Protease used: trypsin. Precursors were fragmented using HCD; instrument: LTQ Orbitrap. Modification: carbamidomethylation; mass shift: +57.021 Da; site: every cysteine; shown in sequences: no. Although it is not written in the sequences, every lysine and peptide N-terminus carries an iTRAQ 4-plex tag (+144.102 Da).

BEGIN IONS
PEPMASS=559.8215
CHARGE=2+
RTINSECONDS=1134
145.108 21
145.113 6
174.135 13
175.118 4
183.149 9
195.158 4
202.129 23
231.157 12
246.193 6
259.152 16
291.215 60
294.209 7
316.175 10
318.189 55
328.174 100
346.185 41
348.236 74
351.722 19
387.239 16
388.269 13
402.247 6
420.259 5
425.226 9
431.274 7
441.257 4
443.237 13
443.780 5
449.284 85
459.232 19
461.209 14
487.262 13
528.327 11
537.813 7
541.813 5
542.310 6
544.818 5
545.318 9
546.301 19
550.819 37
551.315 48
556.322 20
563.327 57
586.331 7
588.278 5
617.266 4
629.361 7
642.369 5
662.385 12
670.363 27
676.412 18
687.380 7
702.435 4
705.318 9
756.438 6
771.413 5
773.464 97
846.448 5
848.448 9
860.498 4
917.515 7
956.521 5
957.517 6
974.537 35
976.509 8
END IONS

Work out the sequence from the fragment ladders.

Taking the precursor at m/z 559.8215 with its charge of 2+, we get a neutral mass of 1117.628 Da.

y ladder, starting at 19.018 for water plus a proton, read from the C-terminus:
y1 291.215: +272.197 = K(+144.10)
y2 348.236: +57.021 = G
y3 449.284: +101.048 = T
y4 563.327: +114.043 = N
y5 676.412: +113.085 = L/I
y6 773.464: +97.052 = P
y7 860.498: +87.034 = S
y8 917.515: +57.017 = G
From the final y ion to the full peptide (MH+): 201.12 = G with the terminal +144.10

b ladder from the N-terminus, baseline proton = 1.007:
b1 202.129: +201.122 = G with the terminal +144.10
b2 259.152: +57.023 = G
b3 346.185: +87.033 = S
b4 443.237: +97.052 = P
b5 556.322: +113.085 = L/I
b6 670.363: +114.041 = N
b7 771.413: +101.050 = T
Subtract the last b ion from the whole peptide (MH+, less water): 329.21 = tentatively G + K(+144.10), order unknown

Matched to GGSPLNTGK, 1117.634 Da calc. The masses do not tell L from I, so that choice is not read from the ladders.

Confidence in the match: 99%
Explained peaks:
  291.215 y1 +K
  348.236 y2 +G
  449.284 y3 +T
  563.327 y4 +N
  676.412 y5 +L
  773.464 y6 +P
  387.239 y6^2
  860.498 y7 +S
  917.515 y8 +G
  202.129 b1 +G
  259.152 b2 +G
  346.185 b3 +S
  443.237 b4 +P
  556.322 b5 +L
  670.363 b6 +N
  771.413 b7 +T
  431.274 y3-H2O
  545.318 y4-H2O
  546.301 y4-NH3
  756.438 y6-NH3
  328.174 b3-H2O
  425.226 b4-H2O
  174.135 a1
  231.157 a2
  318.189 a3
  528.327 a5
  642.369 a6
  550.819 p-H2O^2
  551.315 p-NH3^2
  145.108 whole tag